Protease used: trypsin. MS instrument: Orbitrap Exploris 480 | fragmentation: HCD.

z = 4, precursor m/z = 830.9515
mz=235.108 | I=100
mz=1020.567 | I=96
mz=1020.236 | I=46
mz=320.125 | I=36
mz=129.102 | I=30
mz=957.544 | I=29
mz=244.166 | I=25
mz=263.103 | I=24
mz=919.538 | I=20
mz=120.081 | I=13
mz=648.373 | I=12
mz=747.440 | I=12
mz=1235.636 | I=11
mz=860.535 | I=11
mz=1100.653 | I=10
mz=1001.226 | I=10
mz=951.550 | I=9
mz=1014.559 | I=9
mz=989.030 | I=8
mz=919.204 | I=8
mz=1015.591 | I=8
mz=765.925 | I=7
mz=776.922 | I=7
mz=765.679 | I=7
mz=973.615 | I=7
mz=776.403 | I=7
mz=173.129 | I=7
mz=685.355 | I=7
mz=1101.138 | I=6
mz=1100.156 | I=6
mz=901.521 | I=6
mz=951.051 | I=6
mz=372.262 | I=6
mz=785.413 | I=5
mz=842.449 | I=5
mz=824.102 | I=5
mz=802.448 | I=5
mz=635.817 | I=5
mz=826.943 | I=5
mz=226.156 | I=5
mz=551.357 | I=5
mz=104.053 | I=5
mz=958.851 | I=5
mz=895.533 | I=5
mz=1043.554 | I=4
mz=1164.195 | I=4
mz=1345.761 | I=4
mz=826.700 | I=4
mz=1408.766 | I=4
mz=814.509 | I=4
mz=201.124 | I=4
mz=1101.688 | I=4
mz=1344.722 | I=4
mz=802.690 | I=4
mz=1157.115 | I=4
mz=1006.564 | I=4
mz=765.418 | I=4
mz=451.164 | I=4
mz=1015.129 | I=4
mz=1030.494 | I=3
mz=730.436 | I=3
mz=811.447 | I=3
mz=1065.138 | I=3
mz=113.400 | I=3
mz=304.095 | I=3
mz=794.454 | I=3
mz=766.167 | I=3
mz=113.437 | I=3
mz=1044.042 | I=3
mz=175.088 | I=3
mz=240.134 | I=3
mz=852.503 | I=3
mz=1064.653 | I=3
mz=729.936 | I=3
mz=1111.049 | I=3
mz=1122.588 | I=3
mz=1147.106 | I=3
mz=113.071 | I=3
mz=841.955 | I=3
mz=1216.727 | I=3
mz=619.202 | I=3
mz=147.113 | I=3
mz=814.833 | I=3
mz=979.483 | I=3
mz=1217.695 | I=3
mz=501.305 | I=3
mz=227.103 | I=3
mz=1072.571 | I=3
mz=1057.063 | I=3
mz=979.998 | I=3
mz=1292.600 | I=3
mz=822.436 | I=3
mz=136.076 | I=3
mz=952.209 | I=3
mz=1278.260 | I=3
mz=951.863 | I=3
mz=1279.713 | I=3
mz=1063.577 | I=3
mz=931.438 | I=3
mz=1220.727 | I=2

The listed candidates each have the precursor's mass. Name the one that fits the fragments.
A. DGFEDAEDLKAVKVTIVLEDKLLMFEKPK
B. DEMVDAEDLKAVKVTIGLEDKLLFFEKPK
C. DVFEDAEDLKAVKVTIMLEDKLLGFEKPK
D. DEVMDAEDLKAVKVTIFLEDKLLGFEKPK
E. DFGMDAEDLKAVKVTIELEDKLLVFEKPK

The peptide is DFGMDAEDLKAVKVTIELEDKLLVFEKPK (E). Number of matched b and y ions: 9 for A, 5 for B, 5 for C, 5 for D and 29 for E.

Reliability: 0.99
Interpreted peaks: 147.113 -> y1, 244.166 -> y2, 372.262 -> y3, 501.305 -> y4, 648.373 -> y5, 747.440 -> y6, 860.535 -> y7, 973.615 -> y8, 551.357 -> y9^2, 1216.727 -> y10, 1345.761 -> y11, 729.936 -> y12^2, 794.454 -> y13^2, 901.521 -> y15^2, 951.051 -> y16^2, 1064.653 -> y18^2, 1100.156 -> y19^2, 1164.195 -> y20^2, 1278.260 -> y22^2, 852.503 -> y22^3, 895.533 -> y23^3, 919.204 -> y24^3, 957.544 -> y25^3, 1001.226 -> y26^3, 1020.236 -> y27^3, 263.103 -> b2, 320.125 -> b3, 451.164 -> b4, 1292.600 -> b12, 129.102 -> y1-H2O, 226.156 -> y2-H2O, 979.998 -> b18-NH3^2, 235.108 -> a2, 826.700 -> parent-NH3^4, 173.129 -> int VT-CO, 201.124 -> int VT, 304.095 -> int GMD, 104.053 -> imm M, 120.081 -> imm F, 730.436 -> y12^2+i, 919.538 -> y24^3+i, 951.550 -> y16^2+i, 1020.567 -> y27^3+i, 1100.653 -> y19^2+i